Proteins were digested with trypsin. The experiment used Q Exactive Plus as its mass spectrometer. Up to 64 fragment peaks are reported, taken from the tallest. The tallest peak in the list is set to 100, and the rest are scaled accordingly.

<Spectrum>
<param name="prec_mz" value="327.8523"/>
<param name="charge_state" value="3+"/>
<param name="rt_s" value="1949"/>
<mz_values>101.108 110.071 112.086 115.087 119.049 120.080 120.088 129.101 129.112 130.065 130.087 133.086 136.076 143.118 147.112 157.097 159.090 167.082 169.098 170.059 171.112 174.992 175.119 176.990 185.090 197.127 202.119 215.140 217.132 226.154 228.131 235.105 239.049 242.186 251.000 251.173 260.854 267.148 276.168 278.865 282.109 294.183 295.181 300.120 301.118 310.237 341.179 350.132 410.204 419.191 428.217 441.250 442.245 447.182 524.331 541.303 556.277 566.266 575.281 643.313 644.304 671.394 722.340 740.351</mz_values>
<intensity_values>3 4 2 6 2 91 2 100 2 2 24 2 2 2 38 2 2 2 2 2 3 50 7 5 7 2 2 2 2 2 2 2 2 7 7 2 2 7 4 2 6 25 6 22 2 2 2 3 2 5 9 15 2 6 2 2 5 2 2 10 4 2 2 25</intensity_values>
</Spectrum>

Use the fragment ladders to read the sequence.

From precursor m/z 327.8523 and charge 3+, the neutral mass comes to 980.535 Da.

The y series goes from the C-terminus, and its starting value is water plus a proton (19.018):
y1 147.112: +128.094 = K
y2 294.183: +147.071 = F
y3 441.250: +147.067 = F
y4 556.277: +115.027 = D
y5 643.313: +87.036 = S
y6 740.351: +97.038 = P
What is left from the last y ion to MH+: 241.19 = possibly K + L/I

Reading from the N-terminal end, the b series starts at a proton (1.007):
b2 242.186: +241.179 = possibly K + L/I
b(n) 541.303: +299.117 = an unresolved gap
End of the b ladder to MH+ - H2O: 422.23 = an unresolved gap

Putting the steps together: <241.179>PSDFFK. This is not a full sequence.

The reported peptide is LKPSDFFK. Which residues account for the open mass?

Gap 241.179 -> LK (241.179)
Its calculated mass is 980.533 Da, and the precursor gives 980.535.

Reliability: 99%
Explained peaks: 147.112 = y1+ +K, 294.183 = y2+ +F, 441.250 = y3+ +F, 556.277 = y4+ +D, 643.313 = y5+ +S, 740.351 = y6+ +P, 242.186 = b2+ +LK, 541.303 = b5+ +PSD, 129.101 = y1-H2O+, 130.087 = y1-NH3+, 722.340 = y6-H2O+, 157.097 = internal PS-CO, 167.082 = internal PS-H2O, 185.090 = internal PS, 226.154 = internal KP, 282.109 = internal PSD-H2O, 300.120 = internal PSD, 350.132 = internal SDF, 428.217 = internal KPSD, 101.108 = K immonium, 120.080 = F immonium